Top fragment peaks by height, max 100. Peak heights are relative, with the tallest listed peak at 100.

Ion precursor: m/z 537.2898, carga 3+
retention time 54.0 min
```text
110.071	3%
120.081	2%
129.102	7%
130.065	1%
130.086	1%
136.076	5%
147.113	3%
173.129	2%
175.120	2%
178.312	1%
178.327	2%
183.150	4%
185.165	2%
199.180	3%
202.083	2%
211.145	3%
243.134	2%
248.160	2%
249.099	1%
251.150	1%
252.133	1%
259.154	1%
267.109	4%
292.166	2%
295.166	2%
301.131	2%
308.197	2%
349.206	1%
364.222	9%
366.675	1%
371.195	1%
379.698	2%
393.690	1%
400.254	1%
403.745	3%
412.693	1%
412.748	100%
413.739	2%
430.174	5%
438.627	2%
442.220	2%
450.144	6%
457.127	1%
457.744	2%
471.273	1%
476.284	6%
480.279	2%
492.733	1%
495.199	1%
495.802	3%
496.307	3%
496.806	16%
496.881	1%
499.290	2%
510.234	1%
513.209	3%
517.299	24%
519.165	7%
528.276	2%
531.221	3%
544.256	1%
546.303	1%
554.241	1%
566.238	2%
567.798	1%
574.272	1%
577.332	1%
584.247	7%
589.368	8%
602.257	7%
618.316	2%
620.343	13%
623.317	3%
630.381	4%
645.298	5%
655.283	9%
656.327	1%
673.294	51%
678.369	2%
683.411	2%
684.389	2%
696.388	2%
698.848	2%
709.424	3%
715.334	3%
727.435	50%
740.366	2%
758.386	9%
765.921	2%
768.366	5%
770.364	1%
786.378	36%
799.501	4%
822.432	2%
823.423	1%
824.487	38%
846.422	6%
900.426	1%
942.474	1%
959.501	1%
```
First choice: EHYTAALPPLPATTK
Conf.: very strong
Mods: none | Molecular formula: C74H116N18O22 | Theoretical neutral mass: 1608.8512 Da | Mass error: -2.2 ppm | Intensity explained: 75% | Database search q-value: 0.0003
Peaks accounted for:
- 110.071: H immonium
- 129.102: y1-H2O
- 130.086: y1-NH3
- 136.076: Y immonium
- 147.113: y1
- 183.150: int(LP-CO)
- 211.145: int(LP)
- 248.160: y2
- 249.099: b2-H2O
- 259.154: y5++
- 267.109: b2
- 301.131: int(HY)
- 308.197: int(LPP)
- 349.206: y3
- 364.222: y7++
- 371.195: int(PATT)
- 393.690: b7++
- 403.745: y8-H2O++
- 412.748: y8++
- 430.174: b3
- 442.220: b8++
- 476.284: int(PPLPA)
- 480.279: int(PLPAT)
- 495.802: y10-H2O++
- 496.307: y10-H2O++ isotope
- 499.290: y5-H2O
- 513.209: b4-H2O
- 517.299: y5
- 531.221: b4
- 577.332: int(PPLPAT)
- 584.247: b5-H2O
- 602.257: b5
- 630.381: y6
- 645.298: a6
- 655.283: b6-H2O
- 673.294: b6
- 709.424: y7-H2O
- 727.435: y7
- 758.386: a7
- 768.366: b7-H2O
- 786.378: b7
- 824.487: y8

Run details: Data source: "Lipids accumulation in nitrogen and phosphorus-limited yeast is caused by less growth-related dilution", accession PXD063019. The study covers Yarrowia lipolytica and Rhodotorula toruloides. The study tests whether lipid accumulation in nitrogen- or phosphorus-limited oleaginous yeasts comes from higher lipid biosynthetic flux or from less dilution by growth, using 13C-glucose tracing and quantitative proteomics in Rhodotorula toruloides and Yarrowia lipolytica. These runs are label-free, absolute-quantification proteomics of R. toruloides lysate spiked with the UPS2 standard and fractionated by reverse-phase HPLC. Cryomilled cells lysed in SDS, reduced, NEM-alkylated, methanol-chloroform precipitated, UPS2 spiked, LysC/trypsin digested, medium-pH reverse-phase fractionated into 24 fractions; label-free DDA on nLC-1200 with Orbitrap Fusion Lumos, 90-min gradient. Sample details: strain: IFO0880; material: cells; method: label-free data-dependent acquisition, Orbitrap Fusion Lumos. Digested with trypsin. Dissociation method: HCD.